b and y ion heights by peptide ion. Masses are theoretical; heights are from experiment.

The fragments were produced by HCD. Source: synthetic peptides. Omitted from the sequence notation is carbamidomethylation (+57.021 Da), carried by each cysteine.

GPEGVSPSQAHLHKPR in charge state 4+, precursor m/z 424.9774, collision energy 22
155.081 [20] (b2)
269.166 [1] (y4^2+)
272.172 [6] (y2)
284.124 [16] (b3)
325.708 [1] (y5^2+)
341.146 [5] (b4)
390.888 [93] (y10^3+)
394.238 [5] (y6^2+)
400.267 [3] (y3)
419.899 [49] (y11^3+)
429.756 [24] (y7^2+)
440.214 [24] (b5)
471.928 [6] (y13^3+)
493.786 [31] (y8^2+)
514.943 [5] (y14^3+)
527.246 [14] (b6)
537.302 [52] (y9^2+)
585.828 [100] (y10^2+)
629.344 [36] (y11^2+)
650.410 [2] (y5)
678.878 [2] (y12^2+)

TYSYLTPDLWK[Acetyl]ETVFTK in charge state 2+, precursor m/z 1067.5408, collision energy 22
248.160 [2] (y2)
265.118 [2] (b2)
395.229 [10] (y3)
515.214 [3] (b4)
628.298 [9] (b5)
703.372 [3] (y11^2+)
724.388 [5] (y6)
729.345 [20] (b6)
753.896 [3] (y12^2+)
810.438 [2] (y13^2+)
891.969 [3] (y14^2+)
894.493 [2] (y7)
935.485 [9] (y15^2+)
1054.509 [2] (b9)
1080.572 [8] (y8)
1193.656 [2] (y9)
1405.736 [100] (y11)
1506.784 [41] (y12)
1619.868 [10] (y13)

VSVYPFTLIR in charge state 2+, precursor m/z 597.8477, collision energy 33
175.119 [4] (y1)
187.108 [14] (b2)
286.176 [9] (b3)
373.732 [22] (y6^2+)
401.287 [2] (y3)
449.239 [1] (b4)
455.263 [9] (y7^2+)
502.335 [5] (y4)
649.403 [7] (y5)
746.456 [100] (y6)
909.519 [32] (y7)
1008.588 [13] (y8)
1095.620 [8] (y9)

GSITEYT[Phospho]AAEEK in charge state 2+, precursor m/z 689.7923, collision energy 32
145.061 [9] (b2)
147.113 [21] (y1)
258.145 [34] (b3)
276.155 [29] (y2)
359.193 [42] (b4)
405.198 [24] (y3)
446.178 [5] (y7^2+)
476.235 [53] (y4)
488.235 [6] (b5)
547.272 [53] (y5)
561.224 [8] (y9^2+)
617.766 [3] (y10^2+)
728.286 [13] (y6)
891.350 [42] (y7)
1020.392 [27] (y8)
1103.429 [8] (b10)
1121.440 [100] (y9)
1234.524 [4] (y10)

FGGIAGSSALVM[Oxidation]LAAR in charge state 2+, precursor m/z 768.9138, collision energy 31
175.119 [8] (y1)
205.097 [17] (b2)
246.156 [11] (y2)
262.119 [89] (b3)
317.193 [11] (y3)
375.203 [17] (b4)
430.277 [11] (y4)
446.240 [7] (b5)
503.261 [3] (b6)
577.313 [21] (y5)
590.293 [2] (b7)
676.381 [27] (y6)
748.362 [2] (b9)
789.465 [25] (y7)
860.502 [25] (y8)
947.534 [35] (y9)
1034.566 [32] (y10)
1091.588 [100] (y11)
1162.625 [96] (y12)

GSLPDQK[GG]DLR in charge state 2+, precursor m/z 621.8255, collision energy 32
145.061 [2] (b2)
175.119 [5] (y1)
288.203 [45] (y2)
387.217 [1] (y5^2+)
403.230 [6] (y3)
444.730 [1] (y6^2+)
493.257 [97] (y7^2+)
549.799 [9] (y8^2+)
645.368 [8] (y4)
773.426 [20] (y5)
888.453 [22] (y6)
955.448 [1] (b8)
985.506 [100] (y7)
1098.590 [2] (y8)

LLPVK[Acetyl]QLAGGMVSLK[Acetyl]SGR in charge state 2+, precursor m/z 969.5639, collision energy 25
175.119 [2] (y1)
227.175 [2] (b2)
232.140 [1] (y2)
319.172 [6] (y3)
489.278 [2] (y4)
593.402 [2] (b5)
689.394 [9] (y6)
721.461 [4] (b6)
758.419 [6] (y14^2+)
788.462 [4] (y7)
834.545 [5] (b7)
856.480 [100] (y16^2+)
905.582 [2] (b8)
913.022 [2] (y17^2+)
919.503 [1] (y8)
976.524 [7] (y9)
1033.546 [20] (y10)
1104.583 [15] (y11)
1217.667 [10] (y12)
1345.726 [11] (y13)
1515.831 [2] (y14)